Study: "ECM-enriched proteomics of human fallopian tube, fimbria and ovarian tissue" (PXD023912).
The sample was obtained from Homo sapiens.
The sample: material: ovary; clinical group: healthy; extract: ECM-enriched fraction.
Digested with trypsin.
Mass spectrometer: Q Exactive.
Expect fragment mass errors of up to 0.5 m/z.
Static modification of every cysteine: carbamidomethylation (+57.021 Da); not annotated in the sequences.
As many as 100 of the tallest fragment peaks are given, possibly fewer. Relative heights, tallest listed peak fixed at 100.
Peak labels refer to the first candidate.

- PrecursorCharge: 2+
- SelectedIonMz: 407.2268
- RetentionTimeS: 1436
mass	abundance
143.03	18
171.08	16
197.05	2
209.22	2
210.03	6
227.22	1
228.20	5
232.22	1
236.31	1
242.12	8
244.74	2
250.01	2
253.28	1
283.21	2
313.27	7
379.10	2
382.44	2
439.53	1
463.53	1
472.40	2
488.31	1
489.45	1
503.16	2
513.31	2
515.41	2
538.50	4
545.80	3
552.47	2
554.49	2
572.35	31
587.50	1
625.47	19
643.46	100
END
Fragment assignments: 515.41 (y5+), 572.35 (y6+ +G), 643.46 (y7+ +A), 171.08 (b2+ +GI), 242.12 (b3+ +A), 625.47 (y7-H2O+), 313.27 (y7-H2O++), 143.03 (a2+)
Proposed peptides:
1. GIAGTP[Oxidation]GPK: leaning, 75%